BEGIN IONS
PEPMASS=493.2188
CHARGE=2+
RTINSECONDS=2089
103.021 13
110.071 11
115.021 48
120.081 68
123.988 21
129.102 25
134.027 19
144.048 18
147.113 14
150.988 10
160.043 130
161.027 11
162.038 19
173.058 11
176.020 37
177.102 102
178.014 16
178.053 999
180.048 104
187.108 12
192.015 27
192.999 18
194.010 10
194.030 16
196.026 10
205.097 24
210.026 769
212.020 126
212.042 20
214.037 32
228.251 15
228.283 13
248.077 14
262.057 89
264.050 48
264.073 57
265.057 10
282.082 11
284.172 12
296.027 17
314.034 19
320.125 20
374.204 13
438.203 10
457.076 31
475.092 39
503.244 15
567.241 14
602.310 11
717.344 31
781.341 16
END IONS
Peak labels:
y1+: 147.113
y4+: 438.203
y5+: 567.241
y7+: 781.341
b2+: 205.097
b3+: 320.125
y1-H2O+: 129.102
y4-CH4SO+: 374.204
y5-CH4SO+: 503.244
y7-CH4SO+: 717.344
a2+: 177.102
imm. F: 120.081
Rank 1: GFDVESGM[Oxidation]K - 90%
Matched intensity: 11% | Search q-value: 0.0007 | Neutral mass: 984.423 Da | Order not shown by the fragments: G1-F2, S6-M8

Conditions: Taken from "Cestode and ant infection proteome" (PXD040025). The sample analysed here came from Temnothorax nylanderi. Haemolymph in ammonium bicarbonate, reduced (DTT), alkylated (iodoacetamide), LysC/trypsin digested, C18 StageTip; nanoLC 50 cm C18, 90 min gradient, Orbitrap Exploris 480 Top20 DDA with HCD. The proteins were cleaved with trypsin. Acquired with HCD fragmentation.